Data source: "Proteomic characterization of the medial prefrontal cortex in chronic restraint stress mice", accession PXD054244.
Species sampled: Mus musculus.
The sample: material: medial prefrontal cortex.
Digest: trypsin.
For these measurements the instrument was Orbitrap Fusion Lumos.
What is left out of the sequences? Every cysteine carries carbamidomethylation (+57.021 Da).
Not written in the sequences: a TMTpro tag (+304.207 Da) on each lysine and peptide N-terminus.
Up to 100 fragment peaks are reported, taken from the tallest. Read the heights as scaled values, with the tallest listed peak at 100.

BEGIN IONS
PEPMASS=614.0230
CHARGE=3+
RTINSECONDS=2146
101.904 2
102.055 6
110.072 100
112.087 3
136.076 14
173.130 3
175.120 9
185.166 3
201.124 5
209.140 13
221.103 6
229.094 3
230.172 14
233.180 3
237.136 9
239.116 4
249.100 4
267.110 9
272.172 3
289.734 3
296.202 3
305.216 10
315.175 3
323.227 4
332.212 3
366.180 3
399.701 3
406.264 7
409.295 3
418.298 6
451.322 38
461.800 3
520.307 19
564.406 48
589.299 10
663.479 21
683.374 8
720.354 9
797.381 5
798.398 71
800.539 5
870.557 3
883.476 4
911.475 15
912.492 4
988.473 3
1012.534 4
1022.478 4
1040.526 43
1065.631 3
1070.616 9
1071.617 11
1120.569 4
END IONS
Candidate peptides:
* TNYDIEHVIK | 99%
Mods: only the fixed ones
Calculated monoisotopic mass: 1839.0387 Da
Explained intensity: 76%
Protein: Annexin A6 (Anxa6, P14824)
Location: 570-579
Observed mass: 1839.047 Da
Stretches of unproven order: none
Assignments:
- 102.055: Imm-E
- 110.072: Imm-H
- 136.076: Imm-Y
- 209.140: internal-HV-CO
- 237.136: internal-HV
- 239.116: internal-EH-CO
- 249.100: internal-EH-H2O
- 267.110: internal-EH
- 305.216: intact tag
- 366.180: internal-EHV
- 406.264: b1
- 451.322: y1
- 520.307: b2
- 564.406: y2
- 589.299: b7++
- 663.479: y3
- 683.374: b3
- 798.398: b4
- 800.539: y4
- 911.475: b5
- 1012.534: a6
- 1040.526: b6